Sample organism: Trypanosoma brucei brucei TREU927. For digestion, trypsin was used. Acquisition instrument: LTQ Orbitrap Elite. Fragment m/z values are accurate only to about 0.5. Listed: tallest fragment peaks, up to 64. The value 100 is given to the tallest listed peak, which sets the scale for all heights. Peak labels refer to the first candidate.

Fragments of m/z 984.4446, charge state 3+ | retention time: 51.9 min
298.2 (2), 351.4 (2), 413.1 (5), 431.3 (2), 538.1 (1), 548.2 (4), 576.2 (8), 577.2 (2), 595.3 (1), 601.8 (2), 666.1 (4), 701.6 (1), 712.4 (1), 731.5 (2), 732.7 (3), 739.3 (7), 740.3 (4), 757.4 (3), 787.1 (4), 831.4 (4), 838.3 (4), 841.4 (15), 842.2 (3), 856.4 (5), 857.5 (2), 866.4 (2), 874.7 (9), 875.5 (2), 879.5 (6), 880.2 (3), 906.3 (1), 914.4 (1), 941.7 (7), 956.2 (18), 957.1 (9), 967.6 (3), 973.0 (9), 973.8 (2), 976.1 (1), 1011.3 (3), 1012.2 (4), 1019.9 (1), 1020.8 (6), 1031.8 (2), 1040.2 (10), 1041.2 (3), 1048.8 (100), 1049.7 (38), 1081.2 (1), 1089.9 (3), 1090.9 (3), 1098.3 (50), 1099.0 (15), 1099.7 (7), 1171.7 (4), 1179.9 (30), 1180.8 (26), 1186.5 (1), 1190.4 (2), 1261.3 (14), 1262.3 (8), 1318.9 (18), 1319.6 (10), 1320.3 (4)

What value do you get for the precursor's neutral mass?
2950.312 Da, the result of (m/z minus 1.00728) times 3.

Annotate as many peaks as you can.
| m/z | ion |
|---|---|
| 351.4 | y5++ |
| 666.1 | y10++ |
| 874.7 | y14++ |
| 956.2 | y15++ +Y |
| 1048.8 | y17++ +GQ |
| 1098.3 | y18++ +V |
| 1179.9 | y19++ +Y |
| 1261.3 | y20++ +Y |
| 841.4 | y20+++ |
| 1318.9 | y21++ +D |
| 879.5 | y21+++ |
| 757.4 | b5 |
| 856.4 | b6 +V |
| 1190.4 | b19++ |
| 413.1 | b3-H2O |
| 576.2 | b4-H2O |
| 739.3 | b5-H2O |
| 838.3 | b6-H2O |
| 577.2 | b4-H2O isotope |
| 740.3 | b5-H2O isotope |
| 857.5 | b6 isotope |

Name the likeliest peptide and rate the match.
  EWDYYVGQYSAQMKQEEDEIQRR (0.99)